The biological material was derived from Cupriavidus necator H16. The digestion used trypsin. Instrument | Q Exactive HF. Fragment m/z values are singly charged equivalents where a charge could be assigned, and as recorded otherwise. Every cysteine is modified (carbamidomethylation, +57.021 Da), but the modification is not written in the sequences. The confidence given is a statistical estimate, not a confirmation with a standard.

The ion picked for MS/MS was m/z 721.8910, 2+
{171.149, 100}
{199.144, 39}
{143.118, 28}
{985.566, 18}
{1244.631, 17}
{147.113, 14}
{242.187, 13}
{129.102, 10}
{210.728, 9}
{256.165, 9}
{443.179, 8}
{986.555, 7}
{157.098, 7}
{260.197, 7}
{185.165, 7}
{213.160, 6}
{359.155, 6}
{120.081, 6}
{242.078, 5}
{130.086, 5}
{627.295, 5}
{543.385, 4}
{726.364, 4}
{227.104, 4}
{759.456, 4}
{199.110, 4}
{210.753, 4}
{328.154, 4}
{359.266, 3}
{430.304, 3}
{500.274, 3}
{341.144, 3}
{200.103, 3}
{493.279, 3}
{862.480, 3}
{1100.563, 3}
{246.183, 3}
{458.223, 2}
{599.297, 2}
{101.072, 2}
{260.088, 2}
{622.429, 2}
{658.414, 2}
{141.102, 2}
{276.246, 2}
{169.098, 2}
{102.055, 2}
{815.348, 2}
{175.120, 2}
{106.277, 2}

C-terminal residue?
Lysine (K)

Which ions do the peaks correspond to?
imm(E) 102.055
y1-H2O+ 129.102
y1-NH3+ 130.086
y1+ 147.113
VG internal 157.098
a2+ 171.149
VL-CO internal 185.165
b2+ 199.144
VL internal 213.160
PE internal 227.104
GSD-H2O internal 242.078
y2-H2O+ 242.187
b3+ 256.165
GSD internal 260.088
y2+ 260.197
VGSD internal 359.155
y3+ 359.266
y4+ 430.304
DPET internal 443.179
b5+ 458.223
y9++ 493.279
y5+ 543.385
PETDLA internal 627.295
y6+ 658.414
y7+ 759.456
y9+ 985.566
y10+ 1100.563
y12+ 1244.631

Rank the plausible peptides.
VVGSDPETDLAVLK, 99%

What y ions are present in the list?
y1, y2, y3, y4, y5, y6, y7, y9, y10 and y12.

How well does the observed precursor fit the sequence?
Theoretical m/z 721.8905; mass error +0.7 ppm.

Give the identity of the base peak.
That peak, m/z 171.149, is a2+: the first 2 residues (VV), charge 1+, minus CO.